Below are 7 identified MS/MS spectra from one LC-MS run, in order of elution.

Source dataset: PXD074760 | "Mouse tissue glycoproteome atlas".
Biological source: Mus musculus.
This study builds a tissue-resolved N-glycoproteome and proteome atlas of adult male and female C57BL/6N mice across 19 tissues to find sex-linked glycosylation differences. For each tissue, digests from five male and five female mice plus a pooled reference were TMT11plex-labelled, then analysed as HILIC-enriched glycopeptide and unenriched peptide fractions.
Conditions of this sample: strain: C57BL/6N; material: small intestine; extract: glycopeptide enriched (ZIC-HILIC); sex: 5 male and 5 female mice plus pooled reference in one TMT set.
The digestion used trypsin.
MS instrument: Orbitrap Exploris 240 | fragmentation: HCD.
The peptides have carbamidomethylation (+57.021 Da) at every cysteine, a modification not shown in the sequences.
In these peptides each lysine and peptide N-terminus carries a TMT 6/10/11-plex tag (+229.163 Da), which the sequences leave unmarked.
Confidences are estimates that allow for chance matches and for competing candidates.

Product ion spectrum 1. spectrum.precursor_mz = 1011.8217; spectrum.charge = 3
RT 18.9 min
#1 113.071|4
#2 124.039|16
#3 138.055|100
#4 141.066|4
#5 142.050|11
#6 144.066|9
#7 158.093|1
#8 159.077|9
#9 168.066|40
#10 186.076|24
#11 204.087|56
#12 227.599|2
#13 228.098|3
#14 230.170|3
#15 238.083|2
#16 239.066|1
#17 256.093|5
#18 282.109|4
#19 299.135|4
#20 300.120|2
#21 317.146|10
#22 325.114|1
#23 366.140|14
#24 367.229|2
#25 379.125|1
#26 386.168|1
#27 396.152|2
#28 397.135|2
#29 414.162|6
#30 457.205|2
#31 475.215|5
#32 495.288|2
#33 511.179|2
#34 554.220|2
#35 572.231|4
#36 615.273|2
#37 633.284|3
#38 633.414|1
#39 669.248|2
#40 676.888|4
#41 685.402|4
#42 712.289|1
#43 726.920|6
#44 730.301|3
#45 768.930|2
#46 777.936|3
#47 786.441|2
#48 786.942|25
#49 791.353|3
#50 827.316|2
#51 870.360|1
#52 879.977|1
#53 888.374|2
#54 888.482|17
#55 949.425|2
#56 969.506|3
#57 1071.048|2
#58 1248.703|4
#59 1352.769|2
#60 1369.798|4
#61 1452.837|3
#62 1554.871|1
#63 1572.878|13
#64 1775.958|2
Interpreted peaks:
m/z 138.055: ox HexNAc fragment
m/z 141.066: AS-H2O internal
m/z 144.066: ox HexNAc fragment
m/z 159.077: AS internal
m/z 168.066: ox HexNAc-2H2O
m/z 186.076: ox HexNAc-H2O
m/z 204.087: ox HexNAc
m/z 230.170: cleaved tag
m/z 366.140: ox HexHexNAc
m/z 367.229: b1
m/z 495.288: b2
m/z 633.414: y4
m/z 685.402: Y0++
m/z 786.942: Y1++
m/z 888.482: Y2++
m/z 969.506: Y3++
m/z 1369.798: Y0
m/z 1572.878: Y1
m/z 1775.958: Y2
Ranking:
* HQGNASLGK, glycosylated (about 1664 Da of glycan, composition uncertain) (fairly confident, 90%)

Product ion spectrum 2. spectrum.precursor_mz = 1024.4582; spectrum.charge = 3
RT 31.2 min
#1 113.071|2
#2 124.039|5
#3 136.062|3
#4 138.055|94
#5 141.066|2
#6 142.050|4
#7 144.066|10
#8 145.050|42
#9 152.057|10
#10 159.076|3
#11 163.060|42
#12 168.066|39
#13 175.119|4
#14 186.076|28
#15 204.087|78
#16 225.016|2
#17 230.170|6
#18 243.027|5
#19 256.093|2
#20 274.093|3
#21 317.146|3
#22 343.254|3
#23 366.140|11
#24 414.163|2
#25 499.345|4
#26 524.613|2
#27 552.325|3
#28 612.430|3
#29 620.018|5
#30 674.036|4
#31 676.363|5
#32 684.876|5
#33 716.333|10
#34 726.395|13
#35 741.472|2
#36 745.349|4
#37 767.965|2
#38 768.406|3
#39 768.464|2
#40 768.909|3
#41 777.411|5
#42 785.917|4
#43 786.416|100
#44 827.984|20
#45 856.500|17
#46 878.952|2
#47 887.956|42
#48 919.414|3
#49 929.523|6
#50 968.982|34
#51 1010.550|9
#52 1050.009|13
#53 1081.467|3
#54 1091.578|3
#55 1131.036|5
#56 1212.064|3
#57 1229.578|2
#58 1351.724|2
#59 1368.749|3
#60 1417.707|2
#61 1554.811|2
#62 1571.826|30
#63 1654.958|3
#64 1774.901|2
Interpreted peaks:
m/z 138.055: ox HexNAc fragment
m/z 144.066: ox HexNAc fragment
m/z 168.066: ox HexNAc-2H2O
m/z 175.119: y1
m/z 186.076: ox HexNAc-H2O
m/z 204.087: ox HexNAc
m/z 230.170: cleaved tag
m/z 343.254: b1
m/z 366.140: ox HexHexNAc
m/z 499.345: b3
m/z 524.613: Y1+++
m/z 612.430: b4
m/z 684.876: Y0++
m/z 741.472: b5
m/z 786.416: Y1++
m/z 856.500: b6
m/z 887.956: Y2++
m/z 968.982: Y3++
m/z 1050.009: Y4++
m/z 1131.036: Y5++
m/z 1368.749: Y0
m/z 1571.826: Y1
m/z 1774.901: Y2
Ranking:
* LGVIEDHSNR plus an N-glycan near 1703 Da; its composition is open (fairly confident, 90%)

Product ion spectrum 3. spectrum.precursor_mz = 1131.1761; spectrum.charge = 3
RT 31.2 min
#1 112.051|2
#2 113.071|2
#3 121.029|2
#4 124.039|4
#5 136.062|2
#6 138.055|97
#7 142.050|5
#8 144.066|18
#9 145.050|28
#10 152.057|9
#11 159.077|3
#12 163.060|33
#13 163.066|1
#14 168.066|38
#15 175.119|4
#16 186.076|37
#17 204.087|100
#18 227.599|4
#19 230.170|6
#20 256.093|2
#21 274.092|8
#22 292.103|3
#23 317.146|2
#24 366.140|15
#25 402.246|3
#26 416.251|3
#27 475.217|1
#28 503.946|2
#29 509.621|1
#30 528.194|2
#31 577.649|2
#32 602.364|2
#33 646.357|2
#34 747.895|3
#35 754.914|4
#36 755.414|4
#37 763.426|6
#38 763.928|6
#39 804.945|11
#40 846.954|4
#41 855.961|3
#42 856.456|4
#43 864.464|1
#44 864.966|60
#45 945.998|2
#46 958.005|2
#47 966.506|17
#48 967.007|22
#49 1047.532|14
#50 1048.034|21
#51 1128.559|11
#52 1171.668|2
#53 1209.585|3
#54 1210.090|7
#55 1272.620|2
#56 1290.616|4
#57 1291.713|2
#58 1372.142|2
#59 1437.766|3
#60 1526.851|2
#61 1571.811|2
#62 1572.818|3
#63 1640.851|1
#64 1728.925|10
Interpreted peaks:
m/z 138.055: ox HexNAc fragment
m/z 144.066: ox HexNAc fragment
m/z 159.077: TG internal
m/z 168.066: ox HexNAc-2H2O
m/z 175.119: y1
m/z 186.076: ox HexNAc-H2O
m/z 204.087: ox HexNAc
m/z 230.170: cleaved tag
m/z 366.140: ox HexHexNAc
m/z 402.246: y3
m/z 416.251: b1
m/z 528.194: ox Hex2HexNAc
m/z 602.364: y5
m/z 763.426: Y0++
m/z 763.928: Y0++ iso1
m/z 864.966: Y1++
m/z 966.506: Y2++
m/z 967.007: Y2++ iso1
m/z 1047.532: Y3++
m/z 1048.034: Y3++ iso1
m/z 1128.559: Y4++
m/z 1209.585: Y5++
m/z 1210.090: Y5++ iso1
m/z 1728.925: Y1
Ranking:
* WTGHNVTVVQR, glycosylated (about 1865 Da of glycan, composition uncertain), taking the precursor as the M+1 isotope peak (fairly confident, 90%)

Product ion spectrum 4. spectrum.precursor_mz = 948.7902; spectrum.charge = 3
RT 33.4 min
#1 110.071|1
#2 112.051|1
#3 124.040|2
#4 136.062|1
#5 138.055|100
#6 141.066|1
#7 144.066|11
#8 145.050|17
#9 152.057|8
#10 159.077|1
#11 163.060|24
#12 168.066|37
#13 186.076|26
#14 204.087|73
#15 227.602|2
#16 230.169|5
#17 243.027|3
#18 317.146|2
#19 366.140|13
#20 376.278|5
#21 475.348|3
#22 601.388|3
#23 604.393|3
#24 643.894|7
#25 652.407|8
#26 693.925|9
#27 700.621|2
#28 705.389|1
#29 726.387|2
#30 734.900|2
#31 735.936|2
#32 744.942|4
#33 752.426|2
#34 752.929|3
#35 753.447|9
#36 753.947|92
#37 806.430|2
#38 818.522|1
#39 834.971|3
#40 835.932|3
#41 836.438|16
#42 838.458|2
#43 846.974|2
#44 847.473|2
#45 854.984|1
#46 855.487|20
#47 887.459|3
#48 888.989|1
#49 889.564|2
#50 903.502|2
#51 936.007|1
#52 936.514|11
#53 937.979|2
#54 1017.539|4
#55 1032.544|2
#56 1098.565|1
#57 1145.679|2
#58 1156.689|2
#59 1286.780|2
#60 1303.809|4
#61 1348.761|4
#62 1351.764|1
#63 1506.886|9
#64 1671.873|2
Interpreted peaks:
m/z 138.055: ox HexNAc fragment
m/z 144.066: ox HexNAc fragment
m/z 168.066: ox HexNAc-2H2O
m/z 186.076: ox HexNAc-H2O
m/z 204.087: ox HexNAc
m/z 366.140: ox HexHexNAc
m/z 376.278: y1
m/z 475.348: y2
m/z 604.393: y3
m/z 652.407: Y0++
m/z 753.947: Y1++
m/z 818.522: y5
m/z 855.487: Y2++
m/z 889.564: y6
m/z 936.514: Y3++
m/z 1017.539: Y4++
m/z 1098.565: Y5++
m/z 1303.809: Y0
m/z 1506.886: Y1
Ranking:
* ANATIEVK with an N-glycan of about 1541 Da, composition not settled (fairly confident, 90%)

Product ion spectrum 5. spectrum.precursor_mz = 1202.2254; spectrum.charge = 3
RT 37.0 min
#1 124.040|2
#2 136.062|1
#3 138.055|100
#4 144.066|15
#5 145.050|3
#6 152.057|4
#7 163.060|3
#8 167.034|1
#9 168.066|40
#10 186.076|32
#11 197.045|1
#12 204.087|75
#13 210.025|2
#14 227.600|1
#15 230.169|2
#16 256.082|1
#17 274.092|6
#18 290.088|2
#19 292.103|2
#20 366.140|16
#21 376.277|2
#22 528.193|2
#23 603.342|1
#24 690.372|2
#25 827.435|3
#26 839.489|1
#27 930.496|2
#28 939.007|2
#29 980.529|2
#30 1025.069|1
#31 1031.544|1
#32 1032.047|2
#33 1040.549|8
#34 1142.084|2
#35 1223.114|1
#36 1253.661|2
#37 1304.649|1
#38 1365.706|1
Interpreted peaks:
m/z 138.055: ox HexNAc fragment
m/z 144.066: ox HexNAc fragment
m/z 168.066: ox HexNAc-2H2O
m/z 186.076: ox HexNAc-H2O
m/z 204.087: ox HexNAc
m/z 366.140: ox HexHexNAc
m/z 376.277: y1
m/z 528.193: ox Hex2HexNAc
m/z 603.342: b3
m/z 690.372: b4
m/z 827.435: b5
m/z 839.489: y6
m/z 939.007: Y0++
m/z 1040.549: Y1++
m/z 1142.084: Y2++
m/z 1223.114: Y3++
Ranking:
* IMESHPNGTFSAK, glycosylated (about 1728 Da of glycan, composition uncertain) (fairly confident, 90%)

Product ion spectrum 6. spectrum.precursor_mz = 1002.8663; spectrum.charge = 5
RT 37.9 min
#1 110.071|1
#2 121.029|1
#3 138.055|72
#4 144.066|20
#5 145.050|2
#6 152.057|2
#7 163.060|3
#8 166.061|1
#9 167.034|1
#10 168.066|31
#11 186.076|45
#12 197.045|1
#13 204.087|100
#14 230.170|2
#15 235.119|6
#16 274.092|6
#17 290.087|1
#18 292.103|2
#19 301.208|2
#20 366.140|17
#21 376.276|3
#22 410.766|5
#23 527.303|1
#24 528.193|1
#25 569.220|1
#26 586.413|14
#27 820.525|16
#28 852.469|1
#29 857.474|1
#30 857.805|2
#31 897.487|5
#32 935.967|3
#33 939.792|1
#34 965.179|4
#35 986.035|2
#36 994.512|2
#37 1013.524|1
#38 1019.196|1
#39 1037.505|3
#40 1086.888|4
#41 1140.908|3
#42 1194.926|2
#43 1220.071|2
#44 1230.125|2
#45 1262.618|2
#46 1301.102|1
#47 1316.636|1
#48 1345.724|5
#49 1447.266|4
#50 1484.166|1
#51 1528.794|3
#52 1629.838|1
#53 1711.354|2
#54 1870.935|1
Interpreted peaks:
m/z 110.071: immonium H
m/z 138.055: ox HexNAc fragment
m/z 144.066: ox HexNAc fragment
m/z 168.066: ox HexNAc-2H2O
m/z 186.076: ox HexNAc-H2O
m/z 204.087: ox HexNAc
m/z 230.170: cleaved tag
m/z 235.119: PH internal
m/z 274.092: ox NeuAc-H2O
m/z 292.103: ox NeuAc
m/z 301.208: b1
m/z 366.140: ox HexHexNAc
m/z 376.276: y1
m/z 410.766: y5++
m/z 527.303: b3
m/z 528.193: ox Hex2HexNAc
m/z 586.413: y3
m/z 820.525: y5
m/z 852.469: b6
m/z 897.487: Y1+++
m/z 965.179: Y2+++
m/z 1019.196: Y3+++
m/z 1345.724: Y1++
m/z 1447.266: Y2++
Ranking:
* APEPVEIREN(HexNAc7Hex5NeuAc1)STDPHPIK (fairly confident, 90%)
Mods: an N-glycan of composition HexNAc7Hex5NeuAc1 on N10
Formula: C201[13C]8H339N35[15N]2O102
Calculated mass: 5009.2686 Da
Species: Mus musculus
Order not fixed by the main ion series: P2-E3, P4-E6, I7-D13, P14-H15, P16-I17

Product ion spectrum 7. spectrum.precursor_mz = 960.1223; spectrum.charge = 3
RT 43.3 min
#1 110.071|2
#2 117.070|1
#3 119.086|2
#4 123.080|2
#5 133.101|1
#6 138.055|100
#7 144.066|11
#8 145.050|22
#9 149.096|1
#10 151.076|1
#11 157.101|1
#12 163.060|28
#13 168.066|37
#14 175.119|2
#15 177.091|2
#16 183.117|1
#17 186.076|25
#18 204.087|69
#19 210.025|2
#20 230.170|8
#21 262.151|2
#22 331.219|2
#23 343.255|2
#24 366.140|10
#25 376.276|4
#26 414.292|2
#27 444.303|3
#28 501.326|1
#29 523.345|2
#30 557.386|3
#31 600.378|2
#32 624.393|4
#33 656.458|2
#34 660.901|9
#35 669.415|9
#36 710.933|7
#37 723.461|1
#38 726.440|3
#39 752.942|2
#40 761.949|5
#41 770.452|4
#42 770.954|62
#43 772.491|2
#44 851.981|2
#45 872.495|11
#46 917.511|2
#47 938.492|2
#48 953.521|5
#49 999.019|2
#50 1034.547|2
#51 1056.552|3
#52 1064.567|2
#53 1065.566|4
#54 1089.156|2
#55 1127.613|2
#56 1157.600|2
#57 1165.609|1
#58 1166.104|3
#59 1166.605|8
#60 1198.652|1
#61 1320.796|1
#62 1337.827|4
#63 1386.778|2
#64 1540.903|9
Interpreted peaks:
m/z 138.055: ox HexNAc fragment
m/z 144.066: ox HexNAc fragment
m/z 168.066: ox HexNAc-2H2O
m/z 186.076: ox HexNAc-H2O
m/z 204.087: ox HexNAc
m/z 230.170: cleaved tag
m/z 343.255: b1
m/z 366.140: ox HexHexNAc
m/z 376.276: y1
m/z 414.292: b2
m/z 501.326: b3
m/z 523.345: y2
m/z 624.393: y3
m/z 669.415: Y0++
m/z 723.461: y4
m/z 770.954: Y1++
m/z 872.495: Y2++
m/z 953.521: Y3++
m/z 1034.547: Y4++
m/z 1337.827: Y0
m/z 1540.903: Y1
Ranking:
* LASN(HexNAc2Hex7)VTFK (fairly confident, 90%)
Mods: an N-glycan of composition HexNAc2Hex7 on N4
Formula: C114[13C]8H202N14[15N]2O61
Calculated mass: 2877.3405 Da
Species: Mus musculus
Order not fixed by the main ion series: none